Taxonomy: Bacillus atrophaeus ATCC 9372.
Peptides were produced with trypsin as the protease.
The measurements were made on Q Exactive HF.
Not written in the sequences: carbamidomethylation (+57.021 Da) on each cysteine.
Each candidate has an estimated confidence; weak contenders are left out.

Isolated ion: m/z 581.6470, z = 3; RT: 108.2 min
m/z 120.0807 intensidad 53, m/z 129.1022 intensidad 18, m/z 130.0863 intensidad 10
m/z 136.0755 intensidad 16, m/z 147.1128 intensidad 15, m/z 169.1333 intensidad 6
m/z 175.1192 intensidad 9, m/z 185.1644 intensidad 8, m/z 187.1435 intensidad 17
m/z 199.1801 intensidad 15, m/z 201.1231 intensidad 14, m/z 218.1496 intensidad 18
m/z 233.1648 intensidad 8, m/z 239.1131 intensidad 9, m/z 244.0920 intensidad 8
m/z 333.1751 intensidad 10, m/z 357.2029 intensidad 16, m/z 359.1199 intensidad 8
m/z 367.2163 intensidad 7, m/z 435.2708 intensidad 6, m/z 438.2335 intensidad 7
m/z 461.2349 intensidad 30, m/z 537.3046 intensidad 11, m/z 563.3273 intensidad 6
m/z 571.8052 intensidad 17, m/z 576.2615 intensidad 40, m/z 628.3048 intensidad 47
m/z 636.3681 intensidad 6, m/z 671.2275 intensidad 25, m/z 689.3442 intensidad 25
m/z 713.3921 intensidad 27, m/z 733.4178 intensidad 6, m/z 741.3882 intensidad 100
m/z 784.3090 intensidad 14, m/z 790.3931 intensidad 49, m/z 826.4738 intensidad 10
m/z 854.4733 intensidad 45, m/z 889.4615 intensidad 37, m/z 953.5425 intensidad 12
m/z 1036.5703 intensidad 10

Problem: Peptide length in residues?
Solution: It has 16 residues.

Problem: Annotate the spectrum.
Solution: y(1)-H2O = 129.1022; y(1)-NH3 = 130.0863; y(1) = 147.1128; a(2) = 201.1231; y(2) = 218.1496; int DQ = 244.0920; y(3) = 333.1751; int DGAD = 359.1199; y(5) = 461.2349; y(6) = 576.2615; b(5) = 628.3048; y(7) = 689.3442; a(6) = 713.3921; b(6) = 741.3882; y(8) = 790.3931; a(7) = 826.4738; b(7) = 854.4733; y(9) = 889.4615; b(8) = 953.5425; b(9)-H2O = 1036.5703

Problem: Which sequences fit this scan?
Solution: DLRDQIIVTIDGADAK (0.99)

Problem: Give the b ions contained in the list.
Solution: b5, b6, b7 and b8.

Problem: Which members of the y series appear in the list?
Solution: y1, y2, y3, y5, y6, y7, y8 and y9.